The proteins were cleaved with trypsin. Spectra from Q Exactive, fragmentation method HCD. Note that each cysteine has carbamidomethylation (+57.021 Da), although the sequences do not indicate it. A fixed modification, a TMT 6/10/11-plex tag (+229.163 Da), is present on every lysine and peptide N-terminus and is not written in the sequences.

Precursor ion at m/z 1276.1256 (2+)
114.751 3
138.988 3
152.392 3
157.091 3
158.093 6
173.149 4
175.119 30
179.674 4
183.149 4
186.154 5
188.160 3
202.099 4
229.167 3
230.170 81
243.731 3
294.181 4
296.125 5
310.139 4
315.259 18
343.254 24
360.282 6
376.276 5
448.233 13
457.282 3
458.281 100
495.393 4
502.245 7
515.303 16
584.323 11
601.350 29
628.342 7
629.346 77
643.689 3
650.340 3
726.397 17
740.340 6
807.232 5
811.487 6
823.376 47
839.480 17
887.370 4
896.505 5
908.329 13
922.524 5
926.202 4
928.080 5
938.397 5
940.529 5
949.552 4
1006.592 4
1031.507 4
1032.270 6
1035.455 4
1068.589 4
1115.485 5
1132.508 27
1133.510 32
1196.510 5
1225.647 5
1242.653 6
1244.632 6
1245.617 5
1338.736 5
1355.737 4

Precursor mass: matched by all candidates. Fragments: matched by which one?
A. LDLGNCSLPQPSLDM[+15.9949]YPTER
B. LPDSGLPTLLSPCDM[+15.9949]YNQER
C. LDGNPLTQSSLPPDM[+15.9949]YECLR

Select C (LDGNPLTQSSLPPDM[+15.9949]YECLR). Series b and y, matched ions: 3 for A, 2 for B and 15 for C.

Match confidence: 0.99
What each peak is: y1 +R = 175.119; y3 +CL = 448.233; y5 +YE = 740.340; y6 +M[+15.9949] = 887.370; y9 +PPD = 1196.510; b1 +L = 343.254; b2 +D = 458.281; b3 +G = 515.303; b4 +N = 629.346; b5 +P = 726.397; b6 +L = 839.480; b7 +T = 940.529; b8 +Q = 1068.589; b10 +SS = 1242.653; b11 +L = 1355.737; y1-NH3 = 158.093; y6-CH4SO = 823.376; y7-CH4SO = 938.397; y8-CH4SO = 1035.455; y9-CH4SO = 1132.508; b7-H2O = 922.524; a1 = 315.259; a4 = 601.350; a6 = 811.487; int. PPD = 310.139; cleaved tag = 230.170; y9-CH4SO isotope = 1133.510